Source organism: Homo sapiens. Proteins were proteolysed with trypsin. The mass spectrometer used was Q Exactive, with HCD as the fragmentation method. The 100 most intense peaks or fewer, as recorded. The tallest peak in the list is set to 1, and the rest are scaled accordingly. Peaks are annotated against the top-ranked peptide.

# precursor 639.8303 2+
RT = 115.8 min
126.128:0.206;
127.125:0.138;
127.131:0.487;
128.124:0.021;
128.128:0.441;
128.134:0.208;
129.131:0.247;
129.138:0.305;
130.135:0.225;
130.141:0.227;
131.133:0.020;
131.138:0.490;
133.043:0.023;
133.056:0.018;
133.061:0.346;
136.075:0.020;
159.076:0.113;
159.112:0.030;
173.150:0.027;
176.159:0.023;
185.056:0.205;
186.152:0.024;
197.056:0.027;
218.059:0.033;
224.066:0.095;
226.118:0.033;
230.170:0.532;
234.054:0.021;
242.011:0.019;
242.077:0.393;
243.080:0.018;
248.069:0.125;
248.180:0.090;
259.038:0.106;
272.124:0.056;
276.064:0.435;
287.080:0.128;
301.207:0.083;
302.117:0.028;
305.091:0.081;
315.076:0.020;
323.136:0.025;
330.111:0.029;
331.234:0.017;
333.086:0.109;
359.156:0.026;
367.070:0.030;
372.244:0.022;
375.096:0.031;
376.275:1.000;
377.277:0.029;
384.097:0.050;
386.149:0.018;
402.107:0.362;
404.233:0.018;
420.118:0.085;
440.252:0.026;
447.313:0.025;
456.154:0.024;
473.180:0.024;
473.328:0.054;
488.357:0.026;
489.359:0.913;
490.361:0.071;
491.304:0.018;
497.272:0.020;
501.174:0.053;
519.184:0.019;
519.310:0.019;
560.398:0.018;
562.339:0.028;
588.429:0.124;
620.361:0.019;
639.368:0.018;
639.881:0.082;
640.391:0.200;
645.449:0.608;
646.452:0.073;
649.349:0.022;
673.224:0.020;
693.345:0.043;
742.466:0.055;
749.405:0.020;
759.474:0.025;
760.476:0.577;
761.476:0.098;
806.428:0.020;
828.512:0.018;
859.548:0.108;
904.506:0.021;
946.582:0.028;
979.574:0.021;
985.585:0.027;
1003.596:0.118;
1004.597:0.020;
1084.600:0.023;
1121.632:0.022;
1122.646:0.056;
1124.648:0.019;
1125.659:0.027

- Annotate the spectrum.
  y1 376.275; y2 489.359; y4 645.449; y5 760.476; intact tag 230.170; reporter ion 131.138; reporter ion 127.131; reporter ion 128.128; b2 276.064; b4-H2O 402.107; reporter ion 129.138; reporter ion 129.131; reporter ion 130.141; reporter ion 130.135; reporter ion 128.134; reporter ion 126.128; reporter ion 127.125; a2 248.069; y3 588.429; y8 1003.596; b3 333.086; y6 859.548; y5 M+1 761.476; b4 420.118; a3 305.091; y4 M+1 646.452; y2 M+1 490.361; int. VDG 272.124; y5-H2O 742.466; b5-H2O 501.174; int. C(cam)G 218.059; y1 M+1 377.277; y7 946.582; y8-H2O 985.585; int. GSVD 359.156; immonium C(cam) 133.043; reporter ion 128.124; b7-H2O 673.224; b3-H2O 315.076; y8 M+1 1004.597; reporter ion 131.133; b5 519.184

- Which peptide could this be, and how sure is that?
  DC(cam)GSVDGVIK(tmt)
Probability correct: 99%
Competing matches: n/a

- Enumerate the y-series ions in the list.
  y1, y2, y3, y4, y5, y6, y7 and y8.